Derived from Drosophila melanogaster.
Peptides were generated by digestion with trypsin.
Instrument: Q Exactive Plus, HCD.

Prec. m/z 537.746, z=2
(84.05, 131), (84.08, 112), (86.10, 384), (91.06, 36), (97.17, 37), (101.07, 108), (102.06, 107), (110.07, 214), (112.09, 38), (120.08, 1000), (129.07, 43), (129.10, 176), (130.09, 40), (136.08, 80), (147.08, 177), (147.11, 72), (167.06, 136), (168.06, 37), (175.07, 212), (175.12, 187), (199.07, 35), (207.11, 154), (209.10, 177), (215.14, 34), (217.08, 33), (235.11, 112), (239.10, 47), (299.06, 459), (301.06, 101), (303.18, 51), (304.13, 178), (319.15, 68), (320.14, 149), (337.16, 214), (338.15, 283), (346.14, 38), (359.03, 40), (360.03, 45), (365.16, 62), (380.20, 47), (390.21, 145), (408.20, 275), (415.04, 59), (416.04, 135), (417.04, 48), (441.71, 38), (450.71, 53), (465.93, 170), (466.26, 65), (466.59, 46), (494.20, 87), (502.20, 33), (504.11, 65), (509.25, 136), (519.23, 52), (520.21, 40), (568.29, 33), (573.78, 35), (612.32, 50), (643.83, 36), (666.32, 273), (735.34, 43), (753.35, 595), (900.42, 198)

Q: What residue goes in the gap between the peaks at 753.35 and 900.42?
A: Delta = 147.07; match: phenylalanine (F) (residue mass 147.07).

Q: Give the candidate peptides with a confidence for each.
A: SSFSEFSQR
Posterior probability: 99%
Could also be: none

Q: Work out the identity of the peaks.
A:
175.12,y1
303.18,y2
390.21,y3
666.32,y5
753.35,y6
900.42,y7
450.71,y7++
175.07,b2
735.34,y6-H2O
441.71,y7-H2O++
304.13,b3-H2O
520.21,b5-H2O
147.08,a2
84.05,E-H2O immonium
101.07,Q immonium
102.06,E immonium
112.09,R-NH3 immonium
120.08,F immonium

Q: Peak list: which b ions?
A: b2.

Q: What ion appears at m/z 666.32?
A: The peak at m/z 666.32 belongs to y5, i.e. the last 5 residues (EFSQR), charge 1+.

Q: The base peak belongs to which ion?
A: The signal at m/z 120.08 corresponds to F immonium, namely the immonium ion of phenylalanine.

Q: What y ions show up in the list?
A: y1, y2, y3, y5, y6 and y7.